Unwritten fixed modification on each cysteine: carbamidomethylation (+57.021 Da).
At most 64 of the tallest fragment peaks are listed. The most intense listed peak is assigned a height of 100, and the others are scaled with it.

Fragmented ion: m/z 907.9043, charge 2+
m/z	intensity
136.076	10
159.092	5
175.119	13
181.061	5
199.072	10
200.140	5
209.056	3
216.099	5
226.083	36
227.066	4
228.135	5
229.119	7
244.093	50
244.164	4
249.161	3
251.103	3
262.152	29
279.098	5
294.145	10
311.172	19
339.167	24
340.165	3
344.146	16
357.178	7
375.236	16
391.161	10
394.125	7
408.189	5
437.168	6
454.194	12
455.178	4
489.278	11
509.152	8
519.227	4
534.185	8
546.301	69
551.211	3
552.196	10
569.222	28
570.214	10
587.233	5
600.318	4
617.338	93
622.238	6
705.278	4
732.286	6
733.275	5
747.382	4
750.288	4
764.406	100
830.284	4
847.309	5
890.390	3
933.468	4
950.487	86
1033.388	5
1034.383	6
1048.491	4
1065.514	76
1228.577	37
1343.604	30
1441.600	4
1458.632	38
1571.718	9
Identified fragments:
175.119 y1+
262.152 y2+
375.236 y3+
489.278 y4+
546.301 y5+
617.338 y6+
764.406 y7+
950.487 y8+
1065.514 y9+
1228.577 y10+
1343.604 y11+
1458.632 y12+
1571.718 y13+
244.093 b2+
357.178 b3+
587.233 b5+
747.382 y7-NH3+
933.468 y8-NH3+
1048.491 y9-NH3+
1441.600 y12-NH3+
226.083 b2-H2O+
227.066 b2-NH3+
339.167 b3-H2O+
454.194 b4-H2O+
455.178 b4-NH3+
569.222 b5-H2O+
732.286 b6-H2O+
733.275 b6-NH3+
847.309 b7-H2O+
1033.388 b8-H2O+
1034.383 b8-NH3+
216.099 a2+
200.140 NL-CO internal
228.135 NL internal
229.119 LD internal
251.103 DY-CO internal
279.098 DY internal
344.146 LDD internal
394.125 DDY internal
509.152 DDYD internal
136.076 immonium Y
159.092 immonium W
Hits:
1) ENLDDYDWFAGNISR, near certain, 99%
Modifications: none; Calculated monoisotopic mass: 1813.7907 Da; Precursor error: +1.8 ppm; Intensity explained: 86%; Cleavages seen: 13 of 14; From protein: Cytoplasmic tyrosine-protein kinase BMX (BMX, P51813); Precursor neutral mass: 1813.794 Da; Order not shown by the fragments: E1-N2

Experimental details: Sampled organism(s): Homo sapiens. Spectra were acquired by HCD fragmentation.